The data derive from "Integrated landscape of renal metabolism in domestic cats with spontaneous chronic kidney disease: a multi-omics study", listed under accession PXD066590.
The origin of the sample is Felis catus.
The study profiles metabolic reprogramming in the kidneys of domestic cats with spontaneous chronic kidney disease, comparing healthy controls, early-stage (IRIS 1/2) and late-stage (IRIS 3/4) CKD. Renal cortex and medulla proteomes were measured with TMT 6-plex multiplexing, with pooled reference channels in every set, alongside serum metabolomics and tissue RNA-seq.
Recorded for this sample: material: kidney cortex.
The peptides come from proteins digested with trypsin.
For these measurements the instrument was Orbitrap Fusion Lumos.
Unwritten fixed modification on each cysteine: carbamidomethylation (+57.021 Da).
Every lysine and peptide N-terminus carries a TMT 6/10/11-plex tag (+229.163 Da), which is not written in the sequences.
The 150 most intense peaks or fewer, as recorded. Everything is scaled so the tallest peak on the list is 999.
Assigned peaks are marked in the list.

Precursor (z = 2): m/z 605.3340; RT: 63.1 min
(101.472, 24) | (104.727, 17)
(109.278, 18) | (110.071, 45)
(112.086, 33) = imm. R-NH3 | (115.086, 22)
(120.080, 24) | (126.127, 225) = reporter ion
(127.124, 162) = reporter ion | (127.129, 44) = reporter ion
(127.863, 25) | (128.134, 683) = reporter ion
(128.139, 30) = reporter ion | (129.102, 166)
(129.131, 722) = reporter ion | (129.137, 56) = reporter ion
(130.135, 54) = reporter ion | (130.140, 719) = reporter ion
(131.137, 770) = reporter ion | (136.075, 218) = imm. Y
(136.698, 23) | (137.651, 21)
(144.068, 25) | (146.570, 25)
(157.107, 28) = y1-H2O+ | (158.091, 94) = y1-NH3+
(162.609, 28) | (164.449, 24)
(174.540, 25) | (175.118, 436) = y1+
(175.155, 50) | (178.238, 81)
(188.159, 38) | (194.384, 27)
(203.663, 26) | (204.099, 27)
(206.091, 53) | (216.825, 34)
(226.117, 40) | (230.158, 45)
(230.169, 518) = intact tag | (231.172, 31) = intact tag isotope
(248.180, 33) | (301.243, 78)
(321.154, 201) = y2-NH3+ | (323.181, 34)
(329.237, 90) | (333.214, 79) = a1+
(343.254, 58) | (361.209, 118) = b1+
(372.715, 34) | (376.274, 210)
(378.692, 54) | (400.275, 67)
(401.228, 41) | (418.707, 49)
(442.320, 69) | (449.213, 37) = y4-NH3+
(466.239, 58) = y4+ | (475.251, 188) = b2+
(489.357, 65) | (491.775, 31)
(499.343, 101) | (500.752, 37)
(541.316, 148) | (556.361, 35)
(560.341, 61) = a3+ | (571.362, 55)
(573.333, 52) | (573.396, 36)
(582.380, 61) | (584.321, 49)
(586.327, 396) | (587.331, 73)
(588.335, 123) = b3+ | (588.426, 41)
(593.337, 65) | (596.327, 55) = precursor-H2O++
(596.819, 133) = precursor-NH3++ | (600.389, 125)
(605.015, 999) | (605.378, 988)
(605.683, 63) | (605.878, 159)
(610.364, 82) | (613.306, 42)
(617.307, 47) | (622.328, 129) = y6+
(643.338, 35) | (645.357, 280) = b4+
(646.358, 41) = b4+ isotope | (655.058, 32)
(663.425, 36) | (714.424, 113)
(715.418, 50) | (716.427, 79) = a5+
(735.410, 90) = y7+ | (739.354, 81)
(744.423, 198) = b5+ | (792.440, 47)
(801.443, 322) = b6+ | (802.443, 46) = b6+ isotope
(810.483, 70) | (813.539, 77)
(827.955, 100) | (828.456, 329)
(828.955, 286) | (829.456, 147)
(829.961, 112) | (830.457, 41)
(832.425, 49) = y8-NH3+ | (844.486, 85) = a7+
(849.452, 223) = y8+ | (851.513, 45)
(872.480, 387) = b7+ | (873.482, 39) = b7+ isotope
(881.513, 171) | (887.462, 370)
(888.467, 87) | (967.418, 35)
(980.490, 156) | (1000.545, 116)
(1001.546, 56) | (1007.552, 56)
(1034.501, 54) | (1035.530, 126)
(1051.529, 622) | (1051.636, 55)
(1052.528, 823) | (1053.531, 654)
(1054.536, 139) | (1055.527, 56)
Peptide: MNLGVGAYR
Chance of being right: 0.99
Mods: only the fixed ones; Theoretical neutral mass: 1208.6539 Da; Precursor mass error: -0.3 ppm; Backbone bonds with an ion: 8 of 8; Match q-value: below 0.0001; Organism: Felis catus